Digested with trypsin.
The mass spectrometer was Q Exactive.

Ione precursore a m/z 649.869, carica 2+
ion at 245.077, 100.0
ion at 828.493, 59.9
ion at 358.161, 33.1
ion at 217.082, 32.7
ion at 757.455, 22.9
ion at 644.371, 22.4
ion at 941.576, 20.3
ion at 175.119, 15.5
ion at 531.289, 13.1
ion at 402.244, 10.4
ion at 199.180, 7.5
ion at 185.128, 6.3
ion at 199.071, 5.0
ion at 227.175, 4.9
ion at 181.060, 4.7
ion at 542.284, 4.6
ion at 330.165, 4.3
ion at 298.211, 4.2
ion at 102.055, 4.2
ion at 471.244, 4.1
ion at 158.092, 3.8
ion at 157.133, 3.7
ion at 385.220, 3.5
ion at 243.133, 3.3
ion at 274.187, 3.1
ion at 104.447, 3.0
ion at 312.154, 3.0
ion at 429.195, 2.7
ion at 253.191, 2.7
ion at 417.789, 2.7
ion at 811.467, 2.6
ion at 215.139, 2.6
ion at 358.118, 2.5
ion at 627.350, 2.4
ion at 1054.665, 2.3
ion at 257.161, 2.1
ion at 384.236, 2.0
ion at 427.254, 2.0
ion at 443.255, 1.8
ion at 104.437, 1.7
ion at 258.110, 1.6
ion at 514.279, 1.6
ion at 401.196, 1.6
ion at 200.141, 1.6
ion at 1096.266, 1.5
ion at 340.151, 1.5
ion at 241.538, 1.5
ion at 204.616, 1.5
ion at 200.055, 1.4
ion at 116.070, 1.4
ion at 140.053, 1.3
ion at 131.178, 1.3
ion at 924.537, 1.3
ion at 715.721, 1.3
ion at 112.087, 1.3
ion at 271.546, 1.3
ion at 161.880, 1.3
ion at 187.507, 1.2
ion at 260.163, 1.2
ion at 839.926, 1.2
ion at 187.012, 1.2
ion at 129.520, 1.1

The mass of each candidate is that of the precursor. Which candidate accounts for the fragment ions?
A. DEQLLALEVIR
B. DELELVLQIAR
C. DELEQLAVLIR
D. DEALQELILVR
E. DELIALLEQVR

DELIALLEQVR (E).

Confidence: 0.99
Peak labels:
E immonium: 102.055
R-NH3 immonium: 112.087
int IA-CO: 157.133
y1-NH3: 158.092
y1: 175.119
int IA: 185.128
int LI-CO: 199.180
int EL-CO: 215.139
a2: 217.082
int LI: 227.175
int EL: 243.133
b2: 245.077
y2-NH3: 257.161
int EQ: 258.110
y2: 274.187
int LIA: 298.211
a3: 330.165
b3-H2O: 340.151
b3: 358.161
y3-H2O: 384.236
y3-NH3: 385.220
y3: 402.244
int ELIA: 427.254
b4: 471.244
y4: 531.289
b5: 542.284
y5-NH3: 627.350
y5: 644.371
y6: 757.455
y7-NH3: 811.467
y7: 828.493
y8: 941.576
y9: 1054.665